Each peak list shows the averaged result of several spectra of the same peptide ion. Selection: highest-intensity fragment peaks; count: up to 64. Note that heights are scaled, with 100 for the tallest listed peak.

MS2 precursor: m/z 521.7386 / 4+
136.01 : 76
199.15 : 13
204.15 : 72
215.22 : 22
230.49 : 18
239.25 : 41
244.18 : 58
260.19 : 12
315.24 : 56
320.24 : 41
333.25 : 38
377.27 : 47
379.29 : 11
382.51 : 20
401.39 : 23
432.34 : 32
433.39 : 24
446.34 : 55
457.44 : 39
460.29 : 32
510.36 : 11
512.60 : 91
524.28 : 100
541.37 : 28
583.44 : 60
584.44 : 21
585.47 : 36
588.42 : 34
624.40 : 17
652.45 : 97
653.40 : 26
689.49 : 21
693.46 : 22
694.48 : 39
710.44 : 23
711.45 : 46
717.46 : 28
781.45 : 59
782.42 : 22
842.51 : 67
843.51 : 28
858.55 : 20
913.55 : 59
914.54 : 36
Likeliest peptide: YRGM(ox)QEFDQAMQHLEGK
Confidence: almost certain
Close rivals: none
Elemental formula: C88H134N26O29S2
Intensity explained: 58%
Bonds covered: 11 of 16
Residues whose order the peaks leave open: Y1-R2, Q5-E6, F7-Q9, G16-K17
What each peak is:
m/z 136.01: Imm-Y
m/z 204.15: y2
m/z 320.24: b2
m/z 333.25: y3
m/z 377.27: b3
m/z 446.34: y4
m/z 457.44: y8^2+
m/z 524.28: b4
m/z 583.44: y5
m/z 584.44: y5 M+1
m/z 624.40: a5
m/z 652.45: y11^2+ or b5
m/z 693.46: y6-H2O
m/z 711.45: y6
m/z 781.45: b6
m/z 782.42: b6 M+1
m/z 842.51: y7
m/z 843.51: y7 M+1
m/z 913.55: y8
m/z 914.54: y8 M+1

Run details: In terms of species, the sample is from Zea mays. Precursors were fragmented using HCD. Fragments were measured at unit resolution, so match them within 0.5 m/z.